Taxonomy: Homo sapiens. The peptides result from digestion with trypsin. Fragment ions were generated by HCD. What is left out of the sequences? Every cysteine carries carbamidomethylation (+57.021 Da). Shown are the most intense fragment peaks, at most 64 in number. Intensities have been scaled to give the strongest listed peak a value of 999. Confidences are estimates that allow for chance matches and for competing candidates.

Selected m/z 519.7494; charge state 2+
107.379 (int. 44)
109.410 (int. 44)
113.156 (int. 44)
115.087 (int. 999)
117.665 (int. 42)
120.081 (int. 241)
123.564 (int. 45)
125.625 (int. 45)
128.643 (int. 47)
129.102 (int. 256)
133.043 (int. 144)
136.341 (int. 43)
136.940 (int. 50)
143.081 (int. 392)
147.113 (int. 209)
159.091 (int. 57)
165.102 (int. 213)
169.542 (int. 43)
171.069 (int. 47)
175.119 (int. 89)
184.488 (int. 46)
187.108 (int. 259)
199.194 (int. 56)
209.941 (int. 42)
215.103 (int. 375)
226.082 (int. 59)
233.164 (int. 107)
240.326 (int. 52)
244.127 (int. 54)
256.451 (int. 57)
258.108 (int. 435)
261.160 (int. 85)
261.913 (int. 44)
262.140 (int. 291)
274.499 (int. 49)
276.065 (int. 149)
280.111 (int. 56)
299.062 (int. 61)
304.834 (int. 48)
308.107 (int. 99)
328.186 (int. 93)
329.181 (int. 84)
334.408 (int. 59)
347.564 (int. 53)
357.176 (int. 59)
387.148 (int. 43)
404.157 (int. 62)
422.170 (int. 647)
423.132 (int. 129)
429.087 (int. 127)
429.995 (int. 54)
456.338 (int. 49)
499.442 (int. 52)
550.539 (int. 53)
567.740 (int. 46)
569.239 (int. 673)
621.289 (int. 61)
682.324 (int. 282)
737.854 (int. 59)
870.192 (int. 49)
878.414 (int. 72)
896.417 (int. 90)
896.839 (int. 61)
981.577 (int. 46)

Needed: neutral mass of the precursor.
Subtract 1.00728 from the m/z and multiply the result by 2: 1037.484 Da.

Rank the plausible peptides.
- [Carbamyl]-VDVIFCDK (confidence 99%)

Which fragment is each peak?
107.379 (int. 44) n/a
109.410 (int. 44) n/a
113.156 (int. 44) n/a
115.087 (int. 999) a1
117.665 (int. 42) n/a
120.081 (int. 241) F immonium
123.564 (int. 45) n/a
125.625 (int. 45) n/a
128.643 (int. 47) n/a
129.102 (int. 256) y1-H2O
133.043 (int. 144) C(cam) immonium
136.341 (int. 43) n/a
136.940 (int. 50) n/a
143.081 (int. 392) b1
147.113 (int. 209) y1
159.091 (int. 57) n/a
165.102 (int. 213) n/a
169.542 (int. 43) n/a
171.069 (int. 47) n/a
175.119 (int. 89) n/a
184.488 (int. 46) n/a
187.108 (int. 259) internal DV-CO
199.194 (int. 56) n/a
209.941 (int. 42) n/a
215.103 (int. 375) internal DV
226.082 (int. 59) n/a
233.164 (int. 107) internal IF-CO
240.326 (int. 52) n/a
244.127 (int. 54) y2-H2O
256.451 (int. 57) n/a
258.108 (int. 435) b2
261.160 (int. 85) internal IF
261.913 (int. 44) n/a
262.140 (int. 291) y2
274.499 (int. 49) n/a
276.065 (int. 149) internal CD
280.111 (int. 56) internal FC-CO
299.062 (int. 61) n/a
304.834 (int. 48) n/a
308.107 (int. 99) internal FC
328.186 (int. 93) internal DVI
329.181 (int. 84) a3
334.408 (int. 59) n/a
347.564 (int. 53) n/a
357.176 (int. 59) b3
387.148 (int. 43) n/a
404.157 (int. 62) y3-H2O
422.170 (int. 647) y3
423.132 (int. 129) internal FCD
429.087 (int. 127) n/a
429.995 (int. 54) n/a
456.338 (int. 49) n/a
499.442 (int. 52) n/a
550.539 (int. 53) n/a
567.740 (int. 46) n/a
569.239 (int. 673) y4
621.289 (int. 61) n/a
682.324 (int. 282) y5
737.854 (int. 59) n/a
870.192 (int. 49) n/a
878.414 (int. 72) y7-H2O
896.417 (int. 90) y7
896.839 (int. 61) n/a
981.577 (int. 46) n/a

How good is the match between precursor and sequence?
Against the calculated m/z of 519.7499, the error is -0.9 ppm.

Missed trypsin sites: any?
The peptide contains none.

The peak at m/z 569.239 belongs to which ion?
The peak at m/z 569.239 belongs to y4, i.e. the last 4 residues (FCDK), charge 1+.